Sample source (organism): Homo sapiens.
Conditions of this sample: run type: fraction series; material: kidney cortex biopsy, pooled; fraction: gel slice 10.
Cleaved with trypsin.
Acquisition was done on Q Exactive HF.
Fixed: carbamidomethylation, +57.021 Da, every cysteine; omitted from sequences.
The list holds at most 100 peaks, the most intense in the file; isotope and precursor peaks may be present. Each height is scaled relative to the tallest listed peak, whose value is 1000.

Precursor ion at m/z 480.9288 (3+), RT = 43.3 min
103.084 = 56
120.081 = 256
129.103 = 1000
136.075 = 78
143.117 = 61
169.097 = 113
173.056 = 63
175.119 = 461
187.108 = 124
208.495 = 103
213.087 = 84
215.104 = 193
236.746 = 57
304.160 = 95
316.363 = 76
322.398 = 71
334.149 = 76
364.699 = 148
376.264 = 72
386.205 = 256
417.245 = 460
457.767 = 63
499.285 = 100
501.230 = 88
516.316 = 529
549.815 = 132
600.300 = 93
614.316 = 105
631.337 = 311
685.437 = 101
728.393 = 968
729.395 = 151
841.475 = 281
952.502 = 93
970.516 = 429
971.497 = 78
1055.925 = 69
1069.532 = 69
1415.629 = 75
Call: VDGAKELPDVLER, 99%
Calculated mass: 1439.7620 Da | Mass error: +1.8 ppm | Matched intensity: 66% | Bond coverage: 10 of 12 | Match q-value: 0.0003 | Organism: Homo sapiens | Observed mass: 1439.765 Da | Residues the ladder does not order: V1-D2, G3-A4
Assigned peaks: 728.393 y6, 516.316 y4, 175.119 y1, 417.245 y3, 970.516 y8, 631.337 y5, 841.475 y7, 386.205 internal GAKE, 215.104 b2, 729.395 y6 13C, 364.699 y6^2, 549.815 y9^2, 187.108 a2, 614.316 y5-17, 499.285 y4-17, 304.160 y2, 600.300 b6, 952.502 y8-18, 213.087 internal PD, 173.056 internal DG